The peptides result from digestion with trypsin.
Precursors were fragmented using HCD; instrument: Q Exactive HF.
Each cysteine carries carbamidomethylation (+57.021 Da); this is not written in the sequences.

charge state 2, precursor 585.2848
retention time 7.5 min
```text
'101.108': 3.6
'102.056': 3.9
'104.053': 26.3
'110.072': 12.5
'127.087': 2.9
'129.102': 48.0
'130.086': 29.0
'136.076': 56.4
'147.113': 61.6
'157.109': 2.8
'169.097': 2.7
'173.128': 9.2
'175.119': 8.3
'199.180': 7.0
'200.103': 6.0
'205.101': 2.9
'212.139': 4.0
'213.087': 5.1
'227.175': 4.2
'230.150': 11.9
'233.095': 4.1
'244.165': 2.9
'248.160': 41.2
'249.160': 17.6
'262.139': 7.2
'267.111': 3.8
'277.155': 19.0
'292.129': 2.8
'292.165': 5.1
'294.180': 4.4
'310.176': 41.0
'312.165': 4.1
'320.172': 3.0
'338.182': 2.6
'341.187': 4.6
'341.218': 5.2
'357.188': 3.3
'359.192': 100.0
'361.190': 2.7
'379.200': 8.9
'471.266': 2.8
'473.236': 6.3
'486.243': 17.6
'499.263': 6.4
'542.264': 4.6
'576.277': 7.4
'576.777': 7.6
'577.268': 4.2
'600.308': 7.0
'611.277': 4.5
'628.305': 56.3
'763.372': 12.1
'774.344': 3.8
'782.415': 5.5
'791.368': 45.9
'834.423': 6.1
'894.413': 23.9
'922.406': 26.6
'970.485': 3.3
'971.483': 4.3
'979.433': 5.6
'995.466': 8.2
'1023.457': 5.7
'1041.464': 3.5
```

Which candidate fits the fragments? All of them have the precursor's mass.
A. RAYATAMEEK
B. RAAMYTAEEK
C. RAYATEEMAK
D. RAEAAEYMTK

Option D, RAEAAEYMTK.

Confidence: 0.99
Labelled peaks: 147.113 is y(1), 248.160 is y(2), 379.200 is y(3), 542.264 is y(4), 357.188 is b(3), 499.263 is b(5), 628.305 is b(6), 791.368 is b(7), 922.406 is b(8), 1023.457 is b(9), 129.102 is y(1)-H2O, 130.086 is y(1)-NH3, 230.150 is y(2)-H2O, 361.190 is y(3)-H2O, 611.277 is b(6)-NH3, 774.344 is b(7)-NH3, 471.266 is a(5), 600.308 is a(6), 763.372 is a(7), 894.413 is a(8), 995.466 is a(9), 576.277 is precursor-H2O^2, 205.101 is internal MT-CO, 233.095 is internal MT, 101.108 is immonium K, 102.056 is immonium E, 104.053 is immonium M, 136.076 is immonium Y, 576.777 is precursor-H2O^2+i